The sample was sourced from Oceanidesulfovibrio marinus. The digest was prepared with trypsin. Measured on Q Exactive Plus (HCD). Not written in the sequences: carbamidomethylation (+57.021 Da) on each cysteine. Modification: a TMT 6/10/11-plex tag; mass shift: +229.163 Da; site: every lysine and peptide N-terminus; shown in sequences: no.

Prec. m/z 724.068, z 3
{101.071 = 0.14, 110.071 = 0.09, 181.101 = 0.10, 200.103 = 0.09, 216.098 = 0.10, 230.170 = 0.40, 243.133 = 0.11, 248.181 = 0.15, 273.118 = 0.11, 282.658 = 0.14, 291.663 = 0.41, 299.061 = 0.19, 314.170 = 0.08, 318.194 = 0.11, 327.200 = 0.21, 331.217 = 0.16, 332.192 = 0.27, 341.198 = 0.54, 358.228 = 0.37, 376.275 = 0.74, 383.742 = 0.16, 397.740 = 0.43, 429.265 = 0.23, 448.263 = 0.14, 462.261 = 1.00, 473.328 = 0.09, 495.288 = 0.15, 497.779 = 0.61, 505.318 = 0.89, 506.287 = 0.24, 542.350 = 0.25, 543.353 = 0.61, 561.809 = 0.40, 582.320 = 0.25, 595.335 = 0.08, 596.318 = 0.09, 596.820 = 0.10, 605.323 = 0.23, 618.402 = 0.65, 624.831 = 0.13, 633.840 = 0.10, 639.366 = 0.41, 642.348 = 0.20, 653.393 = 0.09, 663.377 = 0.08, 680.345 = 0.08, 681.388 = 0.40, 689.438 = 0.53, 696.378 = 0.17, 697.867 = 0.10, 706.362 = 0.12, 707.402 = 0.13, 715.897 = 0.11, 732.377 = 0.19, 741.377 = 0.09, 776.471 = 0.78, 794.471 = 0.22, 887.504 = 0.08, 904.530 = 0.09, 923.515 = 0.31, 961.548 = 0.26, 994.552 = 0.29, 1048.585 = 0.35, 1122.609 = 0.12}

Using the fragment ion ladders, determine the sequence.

For the precursor at m/z 724.068 in charge state 3+, the neutral mass is 2169.182 Da.

The y ladder begins at 19.018 (water plus a proton) and is read from the C-terminus:
y1 376.275: +357.257 = K(+229.16)
y2 505.318: +129.043 = E
y3 618.402: +113.084 = L/I
y4 689.438: +71.036 = A
y5 776.471: +87.033 = S
y6 904.530: +128.059 = Q
y7 961.548: +57.018 = G
y8 1048.585: +87.037 = S
Spacing between the final y ion and MH+: 1121.60 = a gap of unknown composition

Series: b; read from: N-terminus; start: a proton (1.007):
b ion 358.228: +357.221 = tentatively Q, or A + G, after taking off the terminal +229.16, order unknown
b ion 495.288: +137.060 = H
b ion 582.320: +87.032 = S
b ion 681.388: +99.068 = V
b ion 794.471: +113.083 = L/I
b ion 923.515: +129.044 = E
b ion 994.552: +71.037 = A
b ion 1122.609: +128.057 = Q

Putting the steps together: [gap 357.221]HSVLEAQSGQSALEK. This is not a full sequence. L stands for leucine or isoleucine, which have the same mass.

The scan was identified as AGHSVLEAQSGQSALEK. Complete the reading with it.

- [+229.1629]-AG: calculated 357.222, observed 357.221
Calculated mass 2169.180 Da; observed 2169.182 Da.

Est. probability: 0.99
Identified fragments:
m/z 376.275: y1
m/z 505.318: y2
m/z 618.402: y3
m/z 689.438: y4
m/z 776.471: y5
m/z 904.530: y6
m/z 961.548: y7
m/z 1048.585: y8
m/z 358.228: b2
m/z 495.288: b3
m/z 582.320: b4
m/z 291.663: b4++
m/z 681.388: b5
m/z 341.198: b5++
m/z 794.471: b6
m/z 397.740: b6++
m/z 923.515: b7
m/z 462.261: b7++
m/z 994.552: b8
m/z 497.779: b8++
m/z 1122.609: b9
m/z 561.809: b9++
m/z 605.323: b10++
m/z 633.840: b11++
m/z 697.867: b12++
m/z 741.377: b13++
m/z 887.504: y6-NH3
m/z 680.345: y11-NH3++
m/z 282.658: b4-H2O++
m/z 663.377: b5-H2O
m/z 332.192: b5-H2O++
m/z 596.318: b10-H2O++
m/z 624.831: b11-H2O++
m/z 732.377: b13-H2O++
m/z 653.393: a5
m/z 200.103: internal AQ
m/z 216.098: internal QS
m/z 243.133: internal LE
m/z 273.118: internal QSG
m/z 314.170: internal LEA
m/z 101.071: immonium Q
m/z 110.071: immonium H
m/z 230.170: tag ion
m/z 596.820: b10-H2O++ iso1